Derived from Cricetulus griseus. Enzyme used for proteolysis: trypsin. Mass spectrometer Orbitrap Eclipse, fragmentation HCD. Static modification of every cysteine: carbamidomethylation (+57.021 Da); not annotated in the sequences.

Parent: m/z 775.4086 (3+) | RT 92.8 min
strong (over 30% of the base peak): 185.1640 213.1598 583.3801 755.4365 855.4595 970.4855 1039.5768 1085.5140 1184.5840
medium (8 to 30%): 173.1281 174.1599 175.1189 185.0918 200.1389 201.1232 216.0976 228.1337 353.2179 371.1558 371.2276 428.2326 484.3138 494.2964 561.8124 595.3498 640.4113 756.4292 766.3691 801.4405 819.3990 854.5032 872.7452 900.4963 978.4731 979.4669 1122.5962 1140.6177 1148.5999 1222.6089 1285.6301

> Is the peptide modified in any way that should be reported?
The answer is no.

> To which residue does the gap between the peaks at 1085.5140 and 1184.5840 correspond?
The spacing comes out at 99.0700. That corresponds to valine (V), residue mass 99.0684.

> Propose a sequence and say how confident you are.
KEILVGDVGQTVDDPYTTFVK - very likely, 90%

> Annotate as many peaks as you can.
y4	494.2964
y5	595.3498
y7	855.4595
y7(2+)	428.2326
y8	970.4855
y9	1085.5140
y10	1184.5840
y11	1285.6301
b3	371.2276
b4	484.3138
b5	583.3801
b6	640.4113
b7	755.4365
b8	854.5032
b10	1039.5768
b11	1140.6177
b3-H2O	353.2179
b11-H2O(2+)	561.8124
internal TV-CO	173.1281
internal LV-CO	185.1640
internal TV	201.1232
internal LV	213.1598

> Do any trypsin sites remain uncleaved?
Missed sites: 1, after K1.

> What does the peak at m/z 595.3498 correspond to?
The annotation at m/z 595.3498 is y5, which stands for the last 5 residues (TTFVK), charge 1+.

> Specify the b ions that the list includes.
b3, b4, b5, b6, b7, b8, b10 and b11.

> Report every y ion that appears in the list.
y4, y5, y7, y8, y9, y10 and y11.